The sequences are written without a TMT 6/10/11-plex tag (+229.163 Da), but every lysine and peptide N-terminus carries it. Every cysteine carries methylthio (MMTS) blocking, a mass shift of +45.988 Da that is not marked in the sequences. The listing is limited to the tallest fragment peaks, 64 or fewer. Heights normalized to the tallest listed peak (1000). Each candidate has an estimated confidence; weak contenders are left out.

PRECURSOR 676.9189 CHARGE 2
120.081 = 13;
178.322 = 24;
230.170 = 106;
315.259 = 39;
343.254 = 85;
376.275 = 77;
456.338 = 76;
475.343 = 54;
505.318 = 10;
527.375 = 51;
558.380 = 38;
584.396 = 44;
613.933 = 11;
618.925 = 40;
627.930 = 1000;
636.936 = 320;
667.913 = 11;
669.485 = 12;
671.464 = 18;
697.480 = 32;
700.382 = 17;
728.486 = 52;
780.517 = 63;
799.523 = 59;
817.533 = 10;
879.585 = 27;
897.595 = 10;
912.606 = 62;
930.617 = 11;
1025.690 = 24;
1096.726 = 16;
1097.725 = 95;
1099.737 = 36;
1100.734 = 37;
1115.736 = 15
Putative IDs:
- LLAGIT[Phospho]VK: 99%
Mods: phosphorylation on T6
Molecular formula: C54[13C]8H112N11[15N]2O17P
Calculated monoisotopic mass: 1351.8246 Da
Mass error: -1.0 ppm
Taxon: Mus musculus
Fragment assignments: 230.170 is intact tag, 315.259 is a1, 343.254 is b1, 376.275 is y1, 456.338 is b2, 475.343 is y2, 527.375 is b3, 558.380 is y3-H3PO4, 584.396 is b4, 627.930 is p-H3PO4++, 667.913 is p-H2O++, 669.485 is a5, 671.464 is y4-H3PO4, 697.480 is b5, 728.486 is y5-H3PO4, 780.517 is b6-H3PO4, 799.523 is y6-H3PO4, 879.585 is b7-H3PO4, 912.606 is y7-H3PO4

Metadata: Sampled organism(s): Mus musculus. Conditions of this sample: strain: C57BL/6J; material: quadriceps muscle; extract: TiO2 phosphopeptide enrichment (acetyl-lysine flow-through); sex: female; mixed groups: young, aged, aged + Corylin, pooled reference. Digestion: trypsin. These spectra were measured on Orbitrap Fusion Lumos.